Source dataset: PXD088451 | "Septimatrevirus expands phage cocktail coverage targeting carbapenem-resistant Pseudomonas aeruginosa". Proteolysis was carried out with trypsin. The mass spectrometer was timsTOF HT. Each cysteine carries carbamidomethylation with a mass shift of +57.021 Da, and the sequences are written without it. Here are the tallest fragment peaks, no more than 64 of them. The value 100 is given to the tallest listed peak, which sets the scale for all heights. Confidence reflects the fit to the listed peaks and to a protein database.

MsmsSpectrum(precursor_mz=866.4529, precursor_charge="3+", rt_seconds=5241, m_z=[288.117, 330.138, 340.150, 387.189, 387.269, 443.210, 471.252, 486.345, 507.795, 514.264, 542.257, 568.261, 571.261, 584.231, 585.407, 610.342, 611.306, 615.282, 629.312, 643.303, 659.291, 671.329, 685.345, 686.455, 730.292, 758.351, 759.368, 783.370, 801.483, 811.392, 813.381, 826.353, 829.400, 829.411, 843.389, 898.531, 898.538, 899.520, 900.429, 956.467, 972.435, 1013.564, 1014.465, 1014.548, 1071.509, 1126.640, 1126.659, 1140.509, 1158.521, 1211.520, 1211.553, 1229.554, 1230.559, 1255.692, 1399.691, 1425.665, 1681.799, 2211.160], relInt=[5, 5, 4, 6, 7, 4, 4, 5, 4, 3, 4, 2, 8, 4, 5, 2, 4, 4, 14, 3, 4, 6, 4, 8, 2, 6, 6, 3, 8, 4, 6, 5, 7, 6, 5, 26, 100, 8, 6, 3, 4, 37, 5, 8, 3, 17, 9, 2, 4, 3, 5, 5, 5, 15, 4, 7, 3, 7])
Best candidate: SAEVLEEAANSGAIELDPDTVVVLR
Posterior probability: 0.99
Modified residues: none
Elemental formula: C111H185N29O42
Calculated mass: 2596.3232 Da
Mass error: +5.3 ppm
Share of listed intensity explained: 65%
Bonds covered: 18 of 24
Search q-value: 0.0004
Precursor neutral mass: 2596.337 Da
Specificity: one end was not made by the enzyme
Stretches of unproven order: S1-E3, L5-E6, S11-G12, V23-R25
Fragment ions: 387.27 y3; 486.35 y4; 585.41 y5; 686.46 y6; 801.48 y7; 898.54 y8; 1013.56 y9; 1126.64 y10; 1255.69 y11; 2211.16 y21; 288.12 b3; 387.19 b4; 629.31 b6; 758.35 b7; 829.40 b8; 900.43 b9; 1014.47 b10; 1158.52 b12; 1229.55 b13; 611.31 b6-H2O; 811.39 b8-H2O; 1140.51 b12-H2O; 1211.55 b13-H2O; 1681.80 b17-H2O; 330.14 int ANSG; 443.21 int LEEA; 1230.56 b13 isotope